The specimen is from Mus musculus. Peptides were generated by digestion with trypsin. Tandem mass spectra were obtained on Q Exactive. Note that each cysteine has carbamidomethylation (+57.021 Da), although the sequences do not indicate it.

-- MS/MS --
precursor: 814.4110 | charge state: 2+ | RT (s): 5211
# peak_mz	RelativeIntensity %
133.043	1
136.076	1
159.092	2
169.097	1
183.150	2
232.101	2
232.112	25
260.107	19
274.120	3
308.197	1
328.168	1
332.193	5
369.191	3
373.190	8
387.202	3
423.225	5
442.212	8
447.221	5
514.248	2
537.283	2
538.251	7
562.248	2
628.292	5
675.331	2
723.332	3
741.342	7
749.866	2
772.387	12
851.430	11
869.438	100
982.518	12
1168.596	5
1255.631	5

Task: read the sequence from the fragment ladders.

Precursor m/z 814.4110 at 2+ works out to 1626.807 Da neutral mass.

y series, reading in from the C-terminus, initial value water plus a proton (19.018):
y ion 332.193: +313.175 = an unread stretch
y ion 447.221: +115.028 = D
y ion 562.248: +115.027 = D
y ion 675.331: +113.083 = L/I
y ion 772.387: +97.056 = P
y ion 869.438: +97.051 = P
y ion 982.518: +113.080 = L/I
y ion 1168.596: +186.078 = W
y ion 1255.631: +87.035 = S
Subtracting the last y ion from MH+: 372.18 = an unread stretch

b ladder, starting at 1.007 for a proton, read from the N-terminus:
b2 260.107: +259.100 = a gap, perhaps C(+57.02) + V, or M + Q
b3 373.190: +113.083 = L/I

So far the sequence reads <gap 259.100>LSWLPPLDD<gap 313.175>, with masses in place of the unread parts. Each L may be isoleucine.

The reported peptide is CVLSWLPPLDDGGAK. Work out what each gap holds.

The gap of 259.100 is C[+57.0215]V, calculated 259.099.
The gap of 313.175 is GGAK, calculated 313.175.
Peptide mass: 1626.808 Da (calculated).

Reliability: 99%
Fragment annotation: a1 = 133.043 | imm W = 159.092 | a2 = 232.112 | b2 = 260.107 | SW internal = 274.120 | LPP internal = 308.197 | y4 = 332.193 | LSW-H2O internal = 369.191 | b3 = 373.190 | LSW internal = 387.202 | PPLD internal = 423.225 | b4-H2O = 442.212 | y5 = 447.221 | PPLDD internal = 538.251 | y6 = 562.248 | b5-H2O = 628.292 | y7 = 675.331 | y8 = 772.387 | y9-H2O = 851.430 | y9 = 869.438 | y10 = 982.518 | y11 = 1168.596 | y12 = 1255.631